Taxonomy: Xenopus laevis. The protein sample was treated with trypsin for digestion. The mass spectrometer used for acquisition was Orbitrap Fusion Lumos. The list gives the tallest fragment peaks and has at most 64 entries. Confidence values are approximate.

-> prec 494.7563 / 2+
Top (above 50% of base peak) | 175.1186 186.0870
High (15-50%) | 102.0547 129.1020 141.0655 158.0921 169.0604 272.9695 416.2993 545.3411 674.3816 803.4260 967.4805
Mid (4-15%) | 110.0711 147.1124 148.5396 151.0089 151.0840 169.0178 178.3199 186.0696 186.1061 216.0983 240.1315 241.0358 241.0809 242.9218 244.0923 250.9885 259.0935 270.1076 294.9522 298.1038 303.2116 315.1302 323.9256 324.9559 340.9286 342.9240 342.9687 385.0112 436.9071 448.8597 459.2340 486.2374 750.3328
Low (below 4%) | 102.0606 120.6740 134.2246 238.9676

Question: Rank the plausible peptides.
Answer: ANEEELKR (99%)

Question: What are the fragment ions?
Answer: imm(E) = 102.0547 | a2 = 158.0921 | b2-NH3 = 169.0604 | y1 = 175.1186 | b2 = 186.0870 | internal NE-CO = 216.0983 | internal EE-H2O = 241.0809 | internal NE = 244.0923 | internal EE = 259.0935 | b3-NH3 = 298.1038 | y2 = 303.2116 | b3 = 315.1302 | y3 = 416.2993 | y7++ = 459.2340 | p-NH3++ = 486.2374 | y4 = 545.3411 | y5 = 674.3816 | y6 = 803.4260

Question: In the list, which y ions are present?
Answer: y1, y2, y3, y4, y5, y6 and y7.

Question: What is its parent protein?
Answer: 26S proteasome non-ATPase regulatory subunit 6 (psmd6.L, Q7ZYE1), residues 76 to 83 (not unique: other genes encoding it, 1).

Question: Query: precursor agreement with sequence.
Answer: theoretical_mz=494.7565; error=-0.5 ppm.

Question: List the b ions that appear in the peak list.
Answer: b2 and b3.